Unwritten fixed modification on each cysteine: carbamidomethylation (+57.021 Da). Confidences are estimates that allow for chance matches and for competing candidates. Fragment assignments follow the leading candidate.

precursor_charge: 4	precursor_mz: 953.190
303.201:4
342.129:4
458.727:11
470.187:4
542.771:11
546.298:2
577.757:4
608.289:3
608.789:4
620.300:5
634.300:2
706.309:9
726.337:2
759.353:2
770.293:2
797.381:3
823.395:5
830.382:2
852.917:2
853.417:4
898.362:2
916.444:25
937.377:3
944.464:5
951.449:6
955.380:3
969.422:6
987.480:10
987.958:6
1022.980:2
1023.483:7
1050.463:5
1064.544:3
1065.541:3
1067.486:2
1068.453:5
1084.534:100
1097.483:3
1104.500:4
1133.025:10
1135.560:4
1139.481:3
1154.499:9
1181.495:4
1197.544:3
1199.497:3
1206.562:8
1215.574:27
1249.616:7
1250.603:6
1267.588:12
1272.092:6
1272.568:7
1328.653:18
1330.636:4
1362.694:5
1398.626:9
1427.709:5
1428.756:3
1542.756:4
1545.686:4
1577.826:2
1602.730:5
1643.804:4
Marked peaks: 342.13 = internal PED | 458.73 = y7^2+ | 470.19 = internal PEDQ | 542.77 = y9^2+ | 577.76 = b12^2+ | 608.29 = y10^2+ | 608.79 = y10^2+ M+1 | 634.30 = b13^2+ | 706.31 = y5 | 726.34 = b7 | 797.38 = b8 | 916.44 = y7 | 969.42 = b10 | 987.48 = y8 | 1022.98 = y18^2+ | 1084.53 = y9 | 1097.48 = b11 | 1104.50 = y19^2+ | 1133.03 = y20^2+ | 1154.50 = b12 | 1206.56 = y21^2+ | 1215.57 = y10 | 1267.59 = b13 | 1272.09 = y22^2+ | 1328.65 = y11 | 1398.63 = b14 | 1427.71 = y12 | 1542.76 = y13 | 1545.69 = b15 | 1602.73 = b16 | 1643.80 = y14
Sequences that fit:
- AKPEDQGAGDQGLMFGYASNETDVLMPAPICFSHR - 0.99
Mods: only the fixed ones; Chemical formula: C164H249N45O54S3; Explained intensity: 72%; Cleavages seen: 19 of 34; From protein: S-adenosylmethionine synthase (metK, Q9I5Z0); Position in protein: 111-145; Taxon: Pseudomonas aeruginosa; Measured neutral mass: 3808.731 Da; Order not shown by the fragments: A1-G7, G9-D10, A18-E21, P29-I30, C31-R35

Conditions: Source species: Pseudomonas aeruginosa PAO1. The study asks how Pseudomonas aeruginosa changes its proteome when it senses siderophores made by other microbes (xenosiderophores). PAO1 was grown under iron starvation with or without different xenosiderophores, and cell lysates were analysed by shotgun proteomics in biological triplicates. Experimental condition: strain: PAO1; material: cell lysate; medium: iron-starvation medium. The digesting enzyme was trypsin. Instrument for these spectra: Q Exactive.